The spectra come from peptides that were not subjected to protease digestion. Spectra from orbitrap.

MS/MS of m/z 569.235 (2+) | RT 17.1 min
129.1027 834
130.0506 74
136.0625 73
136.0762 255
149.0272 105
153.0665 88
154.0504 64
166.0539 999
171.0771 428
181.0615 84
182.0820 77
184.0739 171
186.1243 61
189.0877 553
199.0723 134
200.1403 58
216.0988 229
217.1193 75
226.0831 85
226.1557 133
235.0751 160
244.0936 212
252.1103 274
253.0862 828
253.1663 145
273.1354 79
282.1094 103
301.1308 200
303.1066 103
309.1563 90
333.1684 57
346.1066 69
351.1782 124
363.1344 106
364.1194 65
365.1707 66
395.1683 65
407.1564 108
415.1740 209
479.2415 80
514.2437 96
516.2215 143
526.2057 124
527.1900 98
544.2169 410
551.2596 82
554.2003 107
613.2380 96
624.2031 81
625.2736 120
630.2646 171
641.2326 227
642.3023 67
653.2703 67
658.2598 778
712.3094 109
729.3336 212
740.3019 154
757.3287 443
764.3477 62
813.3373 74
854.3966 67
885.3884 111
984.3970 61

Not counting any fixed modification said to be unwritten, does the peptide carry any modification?
Yes. The peptide carries the following: oxidation on M9.

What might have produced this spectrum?
NEYHNVQSM[Oxidation]
Chance of being right: 85%
Close rivals: NWDQNVQSM[Oxidation] (15%)

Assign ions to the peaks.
{"136.0762": "imm. Y", "166.0539": "y1", "189.0877": "y2-CH4SO", "216.0988": "a2", "226.0831": "b2-H2O", "235.0751": "y2-H2O", "244.0936": "b2", "252.1103": "internal-HN", "253.0862": "y2", "273.1354": "internal-YH-CO", "301.1308": "internal-YH", "351.1782": "internal-HNV", "363.1344": "y3-H2O", "364.1194": "y3-NH3", "407.1564": "b3", "415.1740": "internal-YHN", "479.2415": "internal-HNVQ", "514.2437": "internal-YHNV", "516.2215": "a4", "526.2057": "b4-H2O", "527.1900": "b4-NH3", "544.2169": "b4", "630.2646": "a5", "641.2326": "b5-NH3", "658.2598": "b5", "729.3336": "a6", "740.3019": "b6-NH3", "757.3287": "b6", "885.3884": "b7"}

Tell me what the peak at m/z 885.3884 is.
m/z 885.3884 is due to b7, that is, the first 7 residues (NEYHNVQ), charge 1+.

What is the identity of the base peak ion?
mz=166.0539; ion=y1; description=the last residue (M), charge 1+